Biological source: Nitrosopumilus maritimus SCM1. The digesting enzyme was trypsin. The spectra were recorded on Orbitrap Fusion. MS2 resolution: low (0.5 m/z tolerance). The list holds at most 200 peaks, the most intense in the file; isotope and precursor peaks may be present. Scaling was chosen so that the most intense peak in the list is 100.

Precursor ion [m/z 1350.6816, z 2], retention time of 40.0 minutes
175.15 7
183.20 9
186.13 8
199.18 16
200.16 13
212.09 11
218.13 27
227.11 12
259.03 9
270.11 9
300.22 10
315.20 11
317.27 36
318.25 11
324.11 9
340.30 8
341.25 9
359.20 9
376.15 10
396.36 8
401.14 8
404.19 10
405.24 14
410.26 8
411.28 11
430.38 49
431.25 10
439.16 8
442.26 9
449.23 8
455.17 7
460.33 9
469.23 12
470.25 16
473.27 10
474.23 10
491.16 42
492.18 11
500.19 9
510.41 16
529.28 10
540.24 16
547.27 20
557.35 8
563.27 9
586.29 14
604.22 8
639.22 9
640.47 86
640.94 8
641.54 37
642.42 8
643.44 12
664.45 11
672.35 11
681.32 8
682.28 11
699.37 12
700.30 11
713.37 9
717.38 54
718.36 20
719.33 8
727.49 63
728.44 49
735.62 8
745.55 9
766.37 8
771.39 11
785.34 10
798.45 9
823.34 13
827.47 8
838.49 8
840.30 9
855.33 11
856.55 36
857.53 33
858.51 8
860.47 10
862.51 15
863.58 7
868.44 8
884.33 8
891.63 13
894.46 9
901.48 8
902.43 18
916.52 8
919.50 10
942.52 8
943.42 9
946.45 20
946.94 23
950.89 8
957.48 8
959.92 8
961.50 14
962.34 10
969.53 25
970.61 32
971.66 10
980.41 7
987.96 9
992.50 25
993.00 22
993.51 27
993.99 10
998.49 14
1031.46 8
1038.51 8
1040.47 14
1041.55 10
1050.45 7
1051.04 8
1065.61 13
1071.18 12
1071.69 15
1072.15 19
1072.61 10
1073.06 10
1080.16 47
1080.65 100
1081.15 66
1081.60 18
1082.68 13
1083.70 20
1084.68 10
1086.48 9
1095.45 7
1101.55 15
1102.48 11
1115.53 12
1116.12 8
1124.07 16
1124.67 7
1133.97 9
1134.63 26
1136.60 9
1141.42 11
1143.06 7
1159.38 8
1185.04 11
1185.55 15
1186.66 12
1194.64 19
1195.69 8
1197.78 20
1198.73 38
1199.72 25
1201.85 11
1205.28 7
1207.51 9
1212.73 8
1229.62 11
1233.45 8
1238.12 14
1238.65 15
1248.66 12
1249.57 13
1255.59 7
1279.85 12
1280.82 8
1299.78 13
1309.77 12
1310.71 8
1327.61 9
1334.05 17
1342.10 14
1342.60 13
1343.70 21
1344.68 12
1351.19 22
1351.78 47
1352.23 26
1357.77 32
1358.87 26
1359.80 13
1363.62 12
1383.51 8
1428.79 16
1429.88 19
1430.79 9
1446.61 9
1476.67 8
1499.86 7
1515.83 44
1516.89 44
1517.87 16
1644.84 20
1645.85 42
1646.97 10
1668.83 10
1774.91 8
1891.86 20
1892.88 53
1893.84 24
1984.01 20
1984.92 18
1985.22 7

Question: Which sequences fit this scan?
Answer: IISSSNDPNQESAC(cam)DLLESPILVAK
Assignment confidence: near certain, 99%

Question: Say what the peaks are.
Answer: 199.18 -> a2+ | 218.13 -> y2+ | 227.11 -> b2+ | 300.22 -> y3-NH3+ | 317.27 -> y3+ | 401.14 -> b4+ | 430.38 -> y4+ | 431.25 -> y4+ isotope | 460.33 -> a5+ | 470.25 -> b5-H2O+ | 640.47 -> y6+ | 699.37 -> b7-H2O+ | 717.38 -> b7+ | 718.36 -> b7+ isotope | 727.49 -> y7+ | 838.49 -> y8-H2O+ | 856.55 -> y8+ | 969.53 -> y9+ | 992.50 -> y18++ | 1038.51 -> b10-H2O+ | 1082.68 -> y10+ | 1185.55 -> b11+ | 1186.66 -> b11+ isotope | 1197.78 -> y11+ | 1255.59 -> b12-NH3+ | 1343.70 -> b13+ | 1344.68 -> b13+ isotope | 1357.77 -> y12+ | 1358.87 -> y12+ isotope | 1428.79 -> y13+ | 1515.83 -> y14+ | 1516.89 -> y14+ isotope | 1644.84 -> y15+ | 1984.01 -> y18+ | 1984.92 -> y18+ isotope

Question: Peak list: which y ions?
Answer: y2, y3, y4, y6, y7, y8, y9, y10, y11, y12, y13, y14, y15 and y18.